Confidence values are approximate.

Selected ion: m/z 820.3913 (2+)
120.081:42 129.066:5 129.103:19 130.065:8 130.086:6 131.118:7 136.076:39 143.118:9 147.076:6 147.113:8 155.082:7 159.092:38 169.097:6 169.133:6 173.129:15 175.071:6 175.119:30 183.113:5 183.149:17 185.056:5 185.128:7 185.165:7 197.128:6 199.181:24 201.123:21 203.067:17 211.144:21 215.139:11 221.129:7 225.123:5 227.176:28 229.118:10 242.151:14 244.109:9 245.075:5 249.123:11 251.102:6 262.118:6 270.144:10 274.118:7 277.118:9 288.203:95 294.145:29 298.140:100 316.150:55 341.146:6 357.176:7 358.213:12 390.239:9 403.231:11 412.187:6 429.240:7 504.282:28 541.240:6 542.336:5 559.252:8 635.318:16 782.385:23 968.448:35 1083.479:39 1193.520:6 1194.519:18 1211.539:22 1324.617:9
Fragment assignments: y1 175.119; y2 288.203; y3 403.231; y5 635.318; y6 782.385; y8 968.448; y9 1083.479; y10 1211.539; y11 1324.617; b2 203.067; b3 316.150; b4 429.240; y10-H2O 1193.520; y10-NH3 1194.519; b2-H2O 185.056; b3-H2O 298.140; a2 175.071; int(SL-CO) 173.129; int(SL-H2O) 183.113; int(LL-CO) 199.181; int(SL) 201.123; int(FT-CO) 221.129; int(LL) 227.176; int(DL) 229.118; int(LQ) 242.151; int(FT) 249.123; int(EF) 277.118; int(LQD) 357.176; immonium F 120.081
Ranked matches:
- DSLLQDGEFTMDLR (90%)
PTMs: none; Calculated mass: 1638.7559 Da; Bond coverage: 10 of 13; Precursor neutral mass: 1638.768 Da

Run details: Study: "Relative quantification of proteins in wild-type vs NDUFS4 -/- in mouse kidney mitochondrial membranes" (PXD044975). Sample species: Mus musculus. Sample conditions: material: kidney mitochondrial membranes; genotype: Ndufs4 knockout (-/-); health: Leigh syndrome model; time: age 4-5 weeks. Proteins were proteolysed with trypsin. Fragmentation by HCD; spectra measured on Q Exactive HF.